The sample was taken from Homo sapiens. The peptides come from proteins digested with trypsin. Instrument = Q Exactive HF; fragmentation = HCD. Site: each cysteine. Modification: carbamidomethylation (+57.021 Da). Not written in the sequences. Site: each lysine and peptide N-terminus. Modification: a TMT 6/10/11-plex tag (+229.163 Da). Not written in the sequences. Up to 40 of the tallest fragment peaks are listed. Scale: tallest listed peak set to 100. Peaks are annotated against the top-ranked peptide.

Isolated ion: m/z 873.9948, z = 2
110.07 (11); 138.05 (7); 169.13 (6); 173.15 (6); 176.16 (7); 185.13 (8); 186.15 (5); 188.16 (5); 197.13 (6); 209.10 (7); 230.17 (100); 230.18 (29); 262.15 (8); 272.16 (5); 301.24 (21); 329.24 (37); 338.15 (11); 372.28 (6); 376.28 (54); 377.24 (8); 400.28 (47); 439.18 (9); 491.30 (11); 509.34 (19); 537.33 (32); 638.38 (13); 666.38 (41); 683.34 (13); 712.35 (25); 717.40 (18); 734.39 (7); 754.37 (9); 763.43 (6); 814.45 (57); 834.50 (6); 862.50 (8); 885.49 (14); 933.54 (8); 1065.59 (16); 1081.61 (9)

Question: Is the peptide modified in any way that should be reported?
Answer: No.

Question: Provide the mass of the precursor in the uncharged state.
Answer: Computed: 1745.975 Da. Method: (m/z − 1.00728) × 2.

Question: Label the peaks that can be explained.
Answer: 376.28 y1; 491.30 y2; 717.40 y4; 814.45 y5; 885.49 y6; 1081.61 y8; 329.24 b1; 400.28 b2; 537.33 b3; 666.38 b4; 763.43 b5; 862.50 b6; 933.54 b7; 301.24 a1; 372.28 a2; 509.34 a3; 638.38 a4; 834.50 a6; 169.13 int. PV-28; 197.13 int. PV; 209.10 int. AH; 338.15 int. AHE; 439.18 int. PPED; 110.07 H immonium; 230.17 intact tag

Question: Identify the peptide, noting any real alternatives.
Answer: VAHEPVAPPEDK
Reliability: secure

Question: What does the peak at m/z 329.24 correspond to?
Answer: The ion b1 gives the peak at m/z 329.24; it corresponds to the first residue (V), charge 1+.